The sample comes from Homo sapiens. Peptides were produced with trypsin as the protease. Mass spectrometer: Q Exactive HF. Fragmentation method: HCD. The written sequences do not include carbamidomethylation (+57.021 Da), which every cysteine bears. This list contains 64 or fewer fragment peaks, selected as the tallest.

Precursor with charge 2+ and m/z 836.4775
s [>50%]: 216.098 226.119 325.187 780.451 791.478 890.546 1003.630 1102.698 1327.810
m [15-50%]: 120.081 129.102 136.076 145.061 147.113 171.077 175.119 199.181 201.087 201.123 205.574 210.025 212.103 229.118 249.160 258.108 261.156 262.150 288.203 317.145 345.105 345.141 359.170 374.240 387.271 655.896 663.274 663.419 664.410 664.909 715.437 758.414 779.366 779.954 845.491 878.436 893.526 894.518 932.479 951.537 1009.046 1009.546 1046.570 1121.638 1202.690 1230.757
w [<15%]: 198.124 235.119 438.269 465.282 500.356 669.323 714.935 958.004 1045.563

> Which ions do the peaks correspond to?
175.12: y1 | 288.20: y2 | 387.27: y3 | 500.36: y4 | 663.42: y5 | 791.48: y6 | 890.55: y7 | 1003.63: y8 | 1102.70: y9 | 1230.76: y10 | 1327.81: y11 | 664.41: y11++ | 145.06: b2 | 216.10: b3 | 345.14: b4 | 669.32: b7 | 655.90: y11-NH3++ | 317.15: a4 | 198.12: PQ-CO internal | 201.09: AE internal | 226.12: PQ internal | 258.11: GAE internal | 325.19: PQV internal | 438.27: PQVL internal | 136.08: Y immonium | 664.91: y11++ 13C

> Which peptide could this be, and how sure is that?
SGAEPQVLVQYLVLR - 0.99

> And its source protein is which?
Putative peptidyl-tRNA hydrolase PTRHD1 (PTRHD1, Q6GMV3), residues 18 to 32.

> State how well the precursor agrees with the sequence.
Taking 836.4751 as the calculated m/z, the error equals +2.9 ppm.

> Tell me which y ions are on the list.
y1, y2, y3, y4, y5, y6, y7, y8, y9, y10 and y11.

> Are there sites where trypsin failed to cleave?
It has none.